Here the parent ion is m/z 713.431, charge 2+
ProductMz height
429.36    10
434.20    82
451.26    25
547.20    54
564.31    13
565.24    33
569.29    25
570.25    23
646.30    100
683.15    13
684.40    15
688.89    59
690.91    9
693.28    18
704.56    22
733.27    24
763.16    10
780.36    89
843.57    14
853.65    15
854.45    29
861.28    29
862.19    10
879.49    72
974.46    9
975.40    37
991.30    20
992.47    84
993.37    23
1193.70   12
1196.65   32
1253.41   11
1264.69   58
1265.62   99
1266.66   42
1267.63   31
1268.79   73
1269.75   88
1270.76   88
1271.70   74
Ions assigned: y1 (451.26), y2 (565.24), y3 (693.28), y4 (780.36), y5 (879.49), y6 (992.47), b1 (434.20), b2 (547.20), b3 (646.30), b4 (733.27), b6 (975.40), y6-H2O (974.46), p-H2O 2+ (704.56), y6 iso1 (993.37)
Proposed sequence: [iTRAQ8plex]-EIVSQNK[iTRAQ8plex]
Assignment confidence: 0.99
Modifications: an iTRAQ 8-plex tag on the N-terminus and an iTRAQ 8-plex tag on K7; Theoretical neutral mass: 1424.8449 Da; Backbone bonds with an ion: 6 of 6; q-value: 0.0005; Species: Saccharomyces cerevisiae; Order not fixed by the main ion series: none

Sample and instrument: The sample is from Saccharomyces cerevisiae. The digesting enzyme was trypsin. Which fragmentation method? CID. The fragment scans are low resolution (about ±0.5 m/z).